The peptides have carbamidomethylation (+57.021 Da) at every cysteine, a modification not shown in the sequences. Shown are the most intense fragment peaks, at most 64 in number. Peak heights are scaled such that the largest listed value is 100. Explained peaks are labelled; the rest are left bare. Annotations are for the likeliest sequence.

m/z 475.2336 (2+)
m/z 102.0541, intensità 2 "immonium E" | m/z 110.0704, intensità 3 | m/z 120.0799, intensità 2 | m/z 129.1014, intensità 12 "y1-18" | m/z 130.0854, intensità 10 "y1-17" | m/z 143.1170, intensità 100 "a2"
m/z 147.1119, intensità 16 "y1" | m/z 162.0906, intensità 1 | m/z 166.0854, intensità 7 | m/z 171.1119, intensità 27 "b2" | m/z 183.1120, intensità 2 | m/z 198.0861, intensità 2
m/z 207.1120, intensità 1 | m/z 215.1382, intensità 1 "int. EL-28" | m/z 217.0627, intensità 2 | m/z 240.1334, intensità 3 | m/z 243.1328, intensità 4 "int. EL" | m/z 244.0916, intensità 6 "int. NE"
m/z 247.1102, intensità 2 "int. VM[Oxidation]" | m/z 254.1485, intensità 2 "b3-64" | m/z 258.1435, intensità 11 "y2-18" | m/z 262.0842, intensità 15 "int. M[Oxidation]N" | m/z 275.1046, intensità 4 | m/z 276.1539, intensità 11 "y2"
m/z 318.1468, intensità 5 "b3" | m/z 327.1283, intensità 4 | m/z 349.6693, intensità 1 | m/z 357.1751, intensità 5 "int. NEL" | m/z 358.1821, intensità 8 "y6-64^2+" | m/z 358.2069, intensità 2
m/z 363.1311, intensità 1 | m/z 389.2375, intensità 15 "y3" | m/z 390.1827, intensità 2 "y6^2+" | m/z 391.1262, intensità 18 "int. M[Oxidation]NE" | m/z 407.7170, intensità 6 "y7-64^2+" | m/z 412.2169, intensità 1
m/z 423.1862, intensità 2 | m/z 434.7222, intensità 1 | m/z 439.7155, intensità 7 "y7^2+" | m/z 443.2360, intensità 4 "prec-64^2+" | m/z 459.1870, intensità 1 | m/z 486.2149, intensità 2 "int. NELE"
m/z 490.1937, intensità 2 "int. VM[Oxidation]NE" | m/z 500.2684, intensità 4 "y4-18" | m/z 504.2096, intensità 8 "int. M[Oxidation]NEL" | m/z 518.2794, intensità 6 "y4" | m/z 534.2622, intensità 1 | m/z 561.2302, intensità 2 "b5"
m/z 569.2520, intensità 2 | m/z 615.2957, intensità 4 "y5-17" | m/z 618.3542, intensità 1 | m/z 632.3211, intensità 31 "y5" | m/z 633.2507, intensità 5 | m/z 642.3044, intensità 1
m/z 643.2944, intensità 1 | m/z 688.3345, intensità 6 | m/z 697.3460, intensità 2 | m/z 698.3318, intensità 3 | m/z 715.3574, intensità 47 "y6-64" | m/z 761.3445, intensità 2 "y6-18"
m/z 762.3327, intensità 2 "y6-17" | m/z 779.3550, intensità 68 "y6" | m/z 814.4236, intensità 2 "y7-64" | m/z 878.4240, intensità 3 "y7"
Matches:
#1 AVM[Oxidation]NELEK (0.99)
Mods: oxidation on M3
Elemental formula: C39H68N10O15S
Theoretical neutral mass: 948.4586 Da
Precursor mass error: -6.3 ppm
Matched intensity: 88%
Backbone bonds with an ion: 7 of 7
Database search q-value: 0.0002
Taxon: Flavobacterium johnsoniae
Measured neutral mass: 948.453 Da
Order not shown by the fragments: none

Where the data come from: The sample derives from Flavobacterium johnsoniae UW101. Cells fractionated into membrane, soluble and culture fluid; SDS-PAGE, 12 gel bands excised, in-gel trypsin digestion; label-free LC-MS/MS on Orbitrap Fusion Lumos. Sample details: strain: UW101; material: soluble fraction; extract: SDS-PAGE gel bands, trypsin digest. Digestion enzyme: trypsin. Analysis was carried out on Orbitrap Fusion Lumos.